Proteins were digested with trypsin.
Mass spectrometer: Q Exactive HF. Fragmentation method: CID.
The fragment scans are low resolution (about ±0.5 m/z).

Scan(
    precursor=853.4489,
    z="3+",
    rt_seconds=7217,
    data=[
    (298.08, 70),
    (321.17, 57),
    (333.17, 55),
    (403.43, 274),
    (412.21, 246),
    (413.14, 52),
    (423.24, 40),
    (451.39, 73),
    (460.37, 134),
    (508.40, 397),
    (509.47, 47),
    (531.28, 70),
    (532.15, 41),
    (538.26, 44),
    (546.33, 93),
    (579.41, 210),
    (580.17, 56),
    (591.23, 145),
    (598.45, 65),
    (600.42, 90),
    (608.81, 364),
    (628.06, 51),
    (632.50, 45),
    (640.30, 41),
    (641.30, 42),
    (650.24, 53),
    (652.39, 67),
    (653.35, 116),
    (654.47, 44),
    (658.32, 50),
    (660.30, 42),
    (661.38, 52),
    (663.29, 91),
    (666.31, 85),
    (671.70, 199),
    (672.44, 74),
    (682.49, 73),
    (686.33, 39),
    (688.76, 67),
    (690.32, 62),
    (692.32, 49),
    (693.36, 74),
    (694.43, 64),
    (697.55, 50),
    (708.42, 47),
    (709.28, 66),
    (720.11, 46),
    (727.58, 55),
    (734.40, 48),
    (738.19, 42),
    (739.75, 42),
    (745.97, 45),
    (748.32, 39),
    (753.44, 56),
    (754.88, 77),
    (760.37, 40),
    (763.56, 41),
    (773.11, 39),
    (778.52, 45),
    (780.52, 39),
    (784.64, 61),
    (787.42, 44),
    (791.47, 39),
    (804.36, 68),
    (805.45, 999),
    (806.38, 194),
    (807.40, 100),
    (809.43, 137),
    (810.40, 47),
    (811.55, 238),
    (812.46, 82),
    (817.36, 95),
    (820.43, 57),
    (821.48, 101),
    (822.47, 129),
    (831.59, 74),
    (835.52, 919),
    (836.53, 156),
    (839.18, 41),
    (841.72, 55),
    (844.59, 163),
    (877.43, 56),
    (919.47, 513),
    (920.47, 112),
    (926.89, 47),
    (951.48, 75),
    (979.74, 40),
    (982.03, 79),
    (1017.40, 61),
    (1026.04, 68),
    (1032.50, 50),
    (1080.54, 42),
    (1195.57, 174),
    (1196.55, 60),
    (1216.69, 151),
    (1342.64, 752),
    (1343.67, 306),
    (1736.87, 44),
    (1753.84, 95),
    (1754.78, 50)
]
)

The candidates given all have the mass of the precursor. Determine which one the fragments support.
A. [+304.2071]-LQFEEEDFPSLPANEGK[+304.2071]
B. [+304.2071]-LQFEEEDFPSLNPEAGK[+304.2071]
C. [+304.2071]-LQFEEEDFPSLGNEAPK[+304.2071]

Answer: B ([+304.2071]-LQFEEEDFPSLNPEAGK[+304.2071]).

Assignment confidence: almost certain
Labelled peaks:
403.43 → y5^2+
451.39 → y1
460.37 → y6^2+
508.40 → y2
509.47 → y2 13C
546.33 → b2
579.41 → y3
608.81 → y9^2+
663.29 → b8-H2O^2+ or b8-NH3^2+
671.70 → b8^2+
682.49 → y10^2+
693.36 → b3
708.42 → y4
754.88 → b10-H2O^2+
787.42 → y5-H2O
805.45 → y5
806.38 → y5 13C
811.55 → b11-H2O^2+
820.43 → b11^2+
822.47 → b4
877.43 → b12^2+
919.47 → y6
920.47 → y6 13C
951.48 → b5
1026.04 → b15^2+
1080.54 → b6
1195.57 → b7
1196.55 → b7 13C
1216.69 → y9
1342.64 → b8
1343.67 → b8 13C
1736.87 → y13
1753.84 → b12
1754.78 → b12 13C